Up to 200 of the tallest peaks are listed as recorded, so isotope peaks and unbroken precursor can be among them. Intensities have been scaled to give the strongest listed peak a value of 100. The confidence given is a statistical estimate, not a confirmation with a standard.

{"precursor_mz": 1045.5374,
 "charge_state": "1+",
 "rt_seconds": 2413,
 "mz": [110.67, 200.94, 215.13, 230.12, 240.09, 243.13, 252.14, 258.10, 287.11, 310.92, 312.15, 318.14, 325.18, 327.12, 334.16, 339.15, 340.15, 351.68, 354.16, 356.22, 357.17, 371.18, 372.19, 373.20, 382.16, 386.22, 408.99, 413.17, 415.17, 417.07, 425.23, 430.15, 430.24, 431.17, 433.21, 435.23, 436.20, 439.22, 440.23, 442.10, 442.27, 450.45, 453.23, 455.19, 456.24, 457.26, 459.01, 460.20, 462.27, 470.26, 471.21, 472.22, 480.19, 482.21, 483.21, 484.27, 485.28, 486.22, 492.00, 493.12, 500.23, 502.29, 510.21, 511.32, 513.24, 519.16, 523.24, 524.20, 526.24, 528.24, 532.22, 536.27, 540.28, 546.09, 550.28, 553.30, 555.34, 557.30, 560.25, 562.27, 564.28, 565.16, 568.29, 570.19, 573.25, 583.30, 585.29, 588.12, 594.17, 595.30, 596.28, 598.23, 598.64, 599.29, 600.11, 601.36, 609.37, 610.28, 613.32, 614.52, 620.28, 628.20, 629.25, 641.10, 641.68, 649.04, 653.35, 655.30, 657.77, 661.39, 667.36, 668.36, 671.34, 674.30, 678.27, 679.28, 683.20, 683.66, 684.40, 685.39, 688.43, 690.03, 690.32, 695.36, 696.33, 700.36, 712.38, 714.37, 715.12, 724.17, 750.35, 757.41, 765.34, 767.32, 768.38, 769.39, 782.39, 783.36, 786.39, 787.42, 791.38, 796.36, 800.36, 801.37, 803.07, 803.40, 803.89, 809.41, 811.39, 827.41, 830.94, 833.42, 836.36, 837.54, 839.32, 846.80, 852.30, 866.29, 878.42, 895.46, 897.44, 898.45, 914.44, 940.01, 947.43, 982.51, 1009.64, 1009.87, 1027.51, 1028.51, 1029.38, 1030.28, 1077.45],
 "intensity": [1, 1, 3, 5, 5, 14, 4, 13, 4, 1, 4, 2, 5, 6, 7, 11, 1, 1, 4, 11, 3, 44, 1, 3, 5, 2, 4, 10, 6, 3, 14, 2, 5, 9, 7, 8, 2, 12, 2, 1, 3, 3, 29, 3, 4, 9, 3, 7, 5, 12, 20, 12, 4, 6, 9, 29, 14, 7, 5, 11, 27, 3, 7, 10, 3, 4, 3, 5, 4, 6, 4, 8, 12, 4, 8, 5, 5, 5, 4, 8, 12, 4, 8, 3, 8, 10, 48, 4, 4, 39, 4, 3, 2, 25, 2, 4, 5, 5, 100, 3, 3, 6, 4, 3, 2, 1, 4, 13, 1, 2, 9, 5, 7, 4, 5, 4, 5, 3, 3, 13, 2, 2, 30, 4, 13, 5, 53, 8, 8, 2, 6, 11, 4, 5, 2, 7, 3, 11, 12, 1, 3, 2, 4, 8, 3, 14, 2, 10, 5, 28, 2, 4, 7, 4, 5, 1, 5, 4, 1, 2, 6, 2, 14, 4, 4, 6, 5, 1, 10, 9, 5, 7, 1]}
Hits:
1) LELQEVDSL (confidence 99%)
Chemical formula: C45H76N10O18
Calculated monoisotopic mass: 1044.5339 Da
Share of listed intensity explained: 36%
Cleavages seen: 7 of 8
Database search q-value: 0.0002
Protein match: Integrin beta-4 (ITGB4, P16144)
Position in protein: 1062-1070
Measured neutral mass: 1044.530 Da
Residues whose order the peaks leave open: L1-E2
Fragment annotation: 243.13 b2, 334.16 y3, 356.22 b3, 357.17 int(QEV), 431.17 int(EVDS), 433.21 y4, 470.26 int(LQEV), 484.27 b4, 485.28 b4 isotope, 500.23 int(ELQE), 562.27 y5, 595.30 b5-H2O, 596.28 b5-NH3, 613.32 b5, 684.40 a6, 690.32 y6, 695.36 b6-NH3, 712.38 b6, 786.39 y7-NH3, 803.40 y7, 809.41 b7-H2O, 827.41 b7, 897.44 b8-NH3, 898.45 b8-NH3 isotope, 914.44 b8, 1027.51 precursor-H2O, 1028.51 precursor-H2O isotope

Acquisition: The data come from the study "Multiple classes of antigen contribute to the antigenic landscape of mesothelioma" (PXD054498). The origin of the sample is Homo sapiens. Sample details: material: pleural effusion cells; clinical group: epithelioid malignant pleural mesothelioma; extract: HLA class I peptides (W6/32 immunoprecipitation). The peptides under study were measured in the absence of a protease digestion step. The mass spectrometer was Bruker Daltonics timsTOF series.